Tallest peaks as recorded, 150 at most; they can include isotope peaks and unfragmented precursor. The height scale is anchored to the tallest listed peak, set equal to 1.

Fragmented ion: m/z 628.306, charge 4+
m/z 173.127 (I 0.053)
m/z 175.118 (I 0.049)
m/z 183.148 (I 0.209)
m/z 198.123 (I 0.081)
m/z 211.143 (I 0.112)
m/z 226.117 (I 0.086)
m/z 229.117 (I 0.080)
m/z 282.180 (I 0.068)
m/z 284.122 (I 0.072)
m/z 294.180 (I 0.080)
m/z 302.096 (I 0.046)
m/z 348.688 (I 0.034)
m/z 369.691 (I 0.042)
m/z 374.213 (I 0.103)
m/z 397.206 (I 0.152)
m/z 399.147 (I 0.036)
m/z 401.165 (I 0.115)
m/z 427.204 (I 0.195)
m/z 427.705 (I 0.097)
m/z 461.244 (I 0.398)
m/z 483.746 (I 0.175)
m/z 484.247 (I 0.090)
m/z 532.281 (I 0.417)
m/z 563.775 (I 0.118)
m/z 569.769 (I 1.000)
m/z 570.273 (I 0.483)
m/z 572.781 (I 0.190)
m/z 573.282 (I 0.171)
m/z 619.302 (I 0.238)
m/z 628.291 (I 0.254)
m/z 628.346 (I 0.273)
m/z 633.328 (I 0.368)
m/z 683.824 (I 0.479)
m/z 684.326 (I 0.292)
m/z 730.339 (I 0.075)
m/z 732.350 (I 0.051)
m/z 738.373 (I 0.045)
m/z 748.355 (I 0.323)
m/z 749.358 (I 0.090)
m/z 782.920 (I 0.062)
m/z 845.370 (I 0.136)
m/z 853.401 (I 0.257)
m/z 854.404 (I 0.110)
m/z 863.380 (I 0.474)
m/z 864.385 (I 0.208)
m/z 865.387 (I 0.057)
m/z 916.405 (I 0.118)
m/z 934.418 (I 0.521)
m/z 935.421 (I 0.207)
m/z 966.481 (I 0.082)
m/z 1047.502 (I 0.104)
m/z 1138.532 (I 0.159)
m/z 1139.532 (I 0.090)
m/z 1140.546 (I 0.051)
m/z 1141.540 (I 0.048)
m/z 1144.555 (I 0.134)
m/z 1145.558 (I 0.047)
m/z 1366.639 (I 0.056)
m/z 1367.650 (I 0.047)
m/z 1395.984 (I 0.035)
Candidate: [Carbamidomethyl]-PAKTDPADLGDVEPLADDTASQAR [50%]; or PAK[Carbamidomethyl]TDPADLGDVEPLADDTASQAR [5%]
Precursor neutral mass: 2509.195 Da
Assignments for the leading candidate:
175.118 y1 +R
374.213 y3 +QA
461.244 y4 +S
532.281 y5 +A
633.328 y6 +T
748.355 y7 +D
863.380 y8 +D
934.418 y9 +A
1047.502 y10 +L
1144.555 y11 +P
572.781 y11^2+
226.117 b2 +[Carbamidomethyl]-PA
738.373 b7
369.691 b7^2+
853.401 b8 +D
427.204 b8^2+
966.481 b9 +L
483.746 b9^2+
1138.532 b11 +GD
569.769 b11^2+
619.302 b12^2+ +V
1366.639 b13 +E
683.824 b13^2+
732.350 b14^2+ +P
730.339 y7-H2O
845.370 y8-H2O
916.405 y9-H2O
563.775 y11-H2O^2+
198.123 a2
183.148 int PL-CO
211.143 int PL
229.117 int DL
282.180 int PLA
284.122 int DPA
302.096 int ADD
397.206 int PADL
399.147 int DPAD
401.165 int DLGD
427.705 b8^2+ M+1
484.247 b9^2+ M+1
570.273 b11^2+ M+1
573.282 y11^2+ M+1
684.326 b13^2+ M+1
749.358 y7 M+1
854.404 b8 M+1
864.385 y8 M+1
865.387 y8 M+2
935.421 y9 M+1
1139.532 b11 M+1
1145.558 y11 M+1
1367.650 b13 M+1

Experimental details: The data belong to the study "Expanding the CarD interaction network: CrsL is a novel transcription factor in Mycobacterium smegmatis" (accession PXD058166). The sample originates from Mycolicibacterium smegmatis. Anti-FLAG M2 resin immunoprecipitation from lysates, elution with 3x FLAG peptide, tryptic digestion; nanoLC on Acclaim PepMap100 50 cm column coupled to Orbitrap Fusion Lumos, label-free. Recorded for this sample: material: cells; genotype: CarD-FLAG; treatment: anhydrotetracycline induction; dose: 1 ng/mL anhydrotetracycline; time: stationary phase (24 h); medium: Middlebrook 7H9 with 0.2% glycerol and 0.05% Tween 80; extract: anti-FLAG immunoprecipitation eluate. Proteins were proteolysed with trypsin. MS instrument: Orbitrap Fusion Lumos | fragmentation: HCD.